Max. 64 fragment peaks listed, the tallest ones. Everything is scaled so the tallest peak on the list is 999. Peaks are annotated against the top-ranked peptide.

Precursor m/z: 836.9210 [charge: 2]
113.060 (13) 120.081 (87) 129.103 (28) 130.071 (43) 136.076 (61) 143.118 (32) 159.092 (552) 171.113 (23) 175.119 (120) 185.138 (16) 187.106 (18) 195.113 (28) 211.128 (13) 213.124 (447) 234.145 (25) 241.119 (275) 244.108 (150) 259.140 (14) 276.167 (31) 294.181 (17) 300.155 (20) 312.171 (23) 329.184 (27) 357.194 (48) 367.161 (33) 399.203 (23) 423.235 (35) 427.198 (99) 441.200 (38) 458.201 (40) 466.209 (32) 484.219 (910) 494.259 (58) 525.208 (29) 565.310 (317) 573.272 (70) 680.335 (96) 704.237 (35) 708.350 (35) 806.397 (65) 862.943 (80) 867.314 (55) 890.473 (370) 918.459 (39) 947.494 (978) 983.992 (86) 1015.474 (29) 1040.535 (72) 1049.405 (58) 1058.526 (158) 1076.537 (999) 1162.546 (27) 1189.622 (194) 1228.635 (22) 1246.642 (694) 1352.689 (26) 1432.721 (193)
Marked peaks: y1 175.119 | y2 276.167 | y3 423.235 | y5 565.310 | y6 680.335 | y8 890.473 | y9 947.494 | y10 1076.537 | y11 1189.622 | y12 1246.642 | y13 1432.721 | b2 241.119 | b3 427.198 | b4 484.219 | y2-NH3 259.140 | y10-H2O 1058.526 | y12-H2O 1228.635 | y13-NH3++ 708.350 | b4-H2O 466.209 | a2 213.124 | a3 399.203 | internal GI-CO 143.118 | internal GI 171.113 | internal WG 244.108 | internal GIE 300.155 | internal WGI 357.194 | immonium F 120.081 | immonium W 159.092
Peptide: [Delta:H(2)C(2)]-DVWGIEGPIDAAFTR
Confidence in the match: fairly high
Mass error: +1.1 ppm; Explained intensity: 86%; Bond coverage: 11 of 14; Source protein: Vitronectin (VTN, P04004); Residues: 198-212; Residues whose order the peaks leave open: D1-V2, P8-I9

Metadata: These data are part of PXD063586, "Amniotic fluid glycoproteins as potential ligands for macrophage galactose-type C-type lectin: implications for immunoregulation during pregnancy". Material from Homo sapiens was analysed. Conditions of this sample: material: amniotic fluid. Protein cleavage by trypsin. The peptides were measured on Orbitrap Exploris 480.